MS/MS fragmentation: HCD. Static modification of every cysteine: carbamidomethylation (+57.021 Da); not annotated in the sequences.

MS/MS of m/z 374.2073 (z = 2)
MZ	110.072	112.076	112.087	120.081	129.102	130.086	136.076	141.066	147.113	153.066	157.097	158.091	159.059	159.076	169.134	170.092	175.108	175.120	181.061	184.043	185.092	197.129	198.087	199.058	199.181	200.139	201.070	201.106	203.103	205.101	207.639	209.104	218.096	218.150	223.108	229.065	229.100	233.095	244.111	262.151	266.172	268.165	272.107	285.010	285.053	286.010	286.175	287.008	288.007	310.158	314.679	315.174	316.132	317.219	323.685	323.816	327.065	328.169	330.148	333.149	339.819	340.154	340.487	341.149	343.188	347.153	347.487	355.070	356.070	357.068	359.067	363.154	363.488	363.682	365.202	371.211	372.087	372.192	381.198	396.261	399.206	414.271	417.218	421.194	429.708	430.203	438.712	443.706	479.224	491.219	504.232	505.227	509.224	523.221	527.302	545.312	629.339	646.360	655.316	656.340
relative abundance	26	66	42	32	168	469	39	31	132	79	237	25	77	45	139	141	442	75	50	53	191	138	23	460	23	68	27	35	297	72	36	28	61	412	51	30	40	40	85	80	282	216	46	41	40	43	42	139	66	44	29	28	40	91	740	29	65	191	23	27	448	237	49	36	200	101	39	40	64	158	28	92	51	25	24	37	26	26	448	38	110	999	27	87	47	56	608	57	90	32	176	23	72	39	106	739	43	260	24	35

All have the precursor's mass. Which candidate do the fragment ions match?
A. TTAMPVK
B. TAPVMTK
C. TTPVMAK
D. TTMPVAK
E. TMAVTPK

Answer: D
A count of matched b and y ions gives 5 for A, 3 for B, 6 for C, 9 for D and 4 for E.

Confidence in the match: secure, 99%
Ions assigned: 147.11 is y1 +K, 218.15 is y2 +A, 317.22 is y3 +V, 414.27 is y4 +P, 207.64 is y4 2+, 545.31 is y5 +M, 646.36 is y6 +T, 323.69 is y6 2+, 203.10 is b2 +TT, 129.10 is y1-H2O, 130.09 is y1-NH3, 200.14 is y2-H2O, 396.26 is y4-H2O, 629.34 is y6-NH3, 314.68 is y6-H2O 2+, 185.09 is b2-H2O, 316.13 is b3-H2O, 175.11 is a2, 365.20 is p-H2O 2+, 268.17 is internal-PVA, 328.17 is internal-MPV, 330.15 is internal-TMP, 399.21 is internal-MPVA